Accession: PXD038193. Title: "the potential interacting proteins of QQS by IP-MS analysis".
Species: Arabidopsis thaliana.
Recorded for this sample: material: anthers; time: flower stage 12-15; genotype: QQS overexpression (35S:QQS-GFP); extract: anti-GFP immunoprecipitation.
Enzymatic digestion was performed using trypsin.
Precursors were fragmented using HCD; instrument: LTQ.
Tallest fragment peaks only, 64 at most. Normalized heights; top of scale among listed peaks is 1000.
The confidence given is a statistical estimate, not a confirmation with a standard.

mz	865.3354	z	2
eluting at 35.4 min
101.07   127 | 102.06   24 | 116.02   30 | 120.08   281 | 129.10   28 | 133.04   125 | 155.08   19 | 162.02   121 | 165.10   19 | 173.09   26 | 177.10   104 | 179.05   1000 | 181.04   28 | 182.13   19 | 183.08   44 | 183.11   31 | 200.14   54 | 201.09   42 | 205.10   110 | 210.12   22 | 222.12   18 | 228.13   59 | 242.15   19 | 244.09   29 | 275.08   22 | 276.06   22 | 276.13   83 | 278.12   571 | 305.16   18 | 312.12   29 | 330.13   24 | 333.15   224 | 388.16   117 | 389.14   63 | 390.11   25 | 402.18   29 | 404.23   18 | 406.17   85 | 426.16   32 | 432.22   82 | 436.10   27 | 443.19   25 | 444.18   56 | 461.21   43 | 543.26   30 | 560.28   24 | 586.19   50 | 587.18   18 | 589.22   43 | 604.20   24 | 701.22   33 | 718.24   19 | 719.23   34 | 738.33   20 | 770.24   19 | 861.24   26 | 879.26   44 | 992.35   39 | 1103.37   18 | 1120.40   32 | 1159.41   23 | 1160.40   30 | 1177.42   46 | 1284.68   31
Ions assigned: 179.05 [y1], 278.12 [y2], 406.17 [y3], 738.33 [y6], 201.09 [b2], 330.13 [b3], 604.20 [b5], 719.23 [b6], 879.26 [b7], 992.35 [b8], 1120.40 [b9], 1177.42 [b10], 388.16 [y3-H2O], 389.14 [y3-NH3], 183.08 [b2-H2O], 312.12 [b3-H2O], 426.16 [b4-H2O], 586.19 [b5-H2O], 587.18 [b5-NH3], 701.22 [b6-H2O], 861.24 [b7-H2O], 1103.37 [b9-NH3], 1159.41 [b10-H2O], 1160.40 [b10-NH3], 102.06 [a1], 173.09 [a2], 177.10 [internal GF-CO], 200.14 [internal QV-CO], 205.10 [internal GF], 228.13 [internal QV], 242.15 [internal LQ], 244.09 [internal EN], 275.08 [internal NC(+57.02)], 276.06 [internal C(+57.02)D], 276.13 [internal FQ], 333.15 [internal QGF], 390.11 [internal NC(+57.02)D], 402.18 [internal C(+57.02)LQ], 432.22 [internal GFQV], 436.10 [internal C(+57.02)DC(+57.02)], 461.21 [internal QGFQ], 101.07 [imm Q], 120.08 [imm F], 133.04 [imm C(cam)]
Candidates:
#1 EAENC(+57.02)DC(+57.02)LQGFQVC(+57.02): 99%
Theoretical neutral mass: 1728.6542 Da
Bond coverage: 11 of 13
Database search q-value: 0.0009
Precursor neutral mass: 1728.656 Da
Specificity: one end was not made by the enzyme
Order not fixed by the main ion series: E1-A2, N4-C5